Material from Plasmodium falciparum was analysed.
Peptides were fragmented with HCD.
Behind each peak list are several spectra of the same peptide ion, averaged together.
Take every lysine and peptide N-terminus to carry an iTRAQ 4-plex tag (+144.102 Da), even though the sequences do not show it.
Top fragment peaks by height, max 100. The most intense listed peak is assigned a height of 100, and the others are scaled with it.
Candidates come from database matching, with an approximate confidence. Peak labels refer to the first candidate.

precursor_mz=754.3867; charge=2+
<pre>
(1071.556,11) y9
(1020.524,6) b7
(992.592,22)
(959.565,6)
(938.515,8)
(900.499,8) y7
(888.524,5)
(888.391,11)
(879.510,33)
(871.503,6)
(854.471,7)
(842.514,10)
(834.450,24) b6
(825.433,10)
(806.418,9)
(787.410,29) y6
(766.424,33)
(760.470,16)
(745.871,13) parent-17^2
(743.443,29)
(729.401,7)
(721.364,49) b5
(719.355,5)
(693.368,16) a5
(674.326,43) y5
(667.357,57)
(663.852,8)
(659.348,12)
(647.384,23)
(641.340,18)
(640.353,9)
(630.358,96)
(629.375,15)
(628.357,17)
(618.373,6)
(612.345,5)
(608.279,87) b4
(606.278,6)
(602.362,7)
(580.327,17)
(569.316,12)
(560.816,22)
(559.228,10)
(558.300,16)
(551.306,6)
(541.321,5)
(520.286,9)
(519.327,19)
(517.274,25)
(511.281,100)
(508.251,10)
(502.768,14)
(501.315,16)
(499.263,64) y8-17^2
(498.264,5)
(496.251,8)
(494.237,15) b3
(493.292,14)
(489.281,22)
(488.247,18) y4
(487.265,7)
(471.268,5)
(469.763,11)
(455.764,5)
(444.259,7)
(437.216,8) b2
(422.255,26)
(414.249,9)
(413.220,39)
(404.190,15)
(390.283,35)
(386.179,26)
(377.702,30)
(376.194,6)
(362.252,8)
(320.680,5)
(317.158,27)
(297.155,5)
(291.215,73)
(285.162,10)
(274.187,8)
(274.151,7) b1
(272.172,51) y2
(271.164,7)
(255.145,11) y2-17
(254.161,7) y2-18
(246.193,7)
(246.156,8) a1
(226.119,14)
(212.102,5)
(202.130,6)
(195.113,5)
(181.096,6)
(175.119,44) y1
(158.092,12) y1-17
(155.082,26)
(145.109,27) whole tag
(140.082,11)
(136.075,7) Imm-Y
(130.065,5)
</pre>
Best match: EYGNIIWSEPR
Estimated probability: 0.99
Modifications: only the fixed ones
Calculated monoisotopic mass: 1506.7589 Da
Bonds covered: 9 of 10
Residues the ladder does not order: S8-E9